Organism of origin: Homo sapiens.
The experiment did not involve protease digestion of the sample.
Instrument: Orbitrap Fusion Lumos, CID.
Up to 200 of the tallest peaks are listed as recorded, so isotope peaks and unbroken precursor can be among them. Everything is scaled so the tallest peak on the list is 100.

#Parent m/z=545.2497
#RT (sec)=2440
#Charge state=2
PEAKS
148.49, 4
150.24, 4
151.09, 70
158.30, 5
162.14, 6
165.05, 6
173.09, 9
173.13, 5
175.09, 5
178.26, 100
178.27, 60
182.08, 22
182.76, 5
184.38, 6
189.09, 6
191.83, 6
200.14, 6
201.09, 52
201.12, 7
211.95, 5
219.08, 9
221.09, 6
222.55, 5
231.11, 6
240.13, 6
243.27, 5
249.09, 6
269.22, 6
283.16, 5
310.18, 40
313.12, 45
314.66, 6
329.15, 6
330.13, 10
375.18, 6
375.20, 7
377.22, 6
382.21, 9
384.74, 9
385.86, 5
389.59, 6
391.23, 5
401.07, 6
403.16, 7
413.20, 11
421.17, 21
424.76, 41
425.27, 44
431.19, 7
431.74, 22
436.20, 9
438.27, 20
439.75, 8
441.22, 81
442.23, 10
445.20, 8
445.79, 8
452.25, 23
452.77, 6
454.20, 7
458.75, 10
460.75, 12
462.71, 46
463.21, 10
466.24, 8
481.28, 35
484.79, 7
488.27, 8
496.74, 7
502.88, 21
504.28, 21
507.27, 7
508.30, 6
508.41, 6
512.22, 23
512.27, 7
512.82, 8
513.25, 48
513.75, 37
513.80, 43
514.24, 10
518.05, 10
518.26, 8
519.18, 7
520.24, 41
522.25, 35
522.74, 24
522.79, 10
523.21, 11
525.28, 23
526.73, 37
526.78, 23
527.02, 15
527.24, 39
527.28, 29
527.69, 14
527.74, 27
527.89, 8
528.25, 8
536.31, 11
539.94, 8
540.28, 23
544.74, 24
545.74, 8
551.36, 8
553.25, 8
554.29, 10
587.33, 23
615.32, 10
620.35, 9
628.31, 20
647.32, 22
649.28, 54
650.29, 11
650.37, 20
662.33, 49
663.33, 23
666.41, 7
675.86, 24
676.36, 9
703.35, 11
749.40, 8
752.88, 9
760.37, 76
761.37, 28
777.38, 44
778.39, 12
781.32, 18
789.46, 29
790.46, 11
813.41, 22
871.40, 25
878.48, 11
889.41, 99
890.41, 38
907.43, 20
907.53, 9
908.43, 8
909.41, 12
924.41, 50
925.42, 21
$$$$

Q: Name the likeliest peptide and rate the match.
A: AEEGYVKM(+15.99)F, 99%

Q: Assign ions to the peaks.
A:
889.41 y7
441.22 y3
760.37 y6
649.28 b6
201.09 b2
924.41 b8
513.25 precursor-64^2
462.71 b8^2
313.12 y2
777.38 b7
890.41 y7 iso1
513.75 precursor-64^2 iso1
761.37 y6 iso1
871.40 y7-18
540.28 y4
925.42 b8 iso1
778.39 b7 iso1
650.29 b6 iso1
703.35 y5
330.13 b3
463.21 b8^2 iso1
173.09 a2
436.20 y7-18^2
375.20 int VKM(+15.99)
377.22 y3-64

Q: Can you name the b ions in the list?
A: b2, b3, b6, b7 and b8.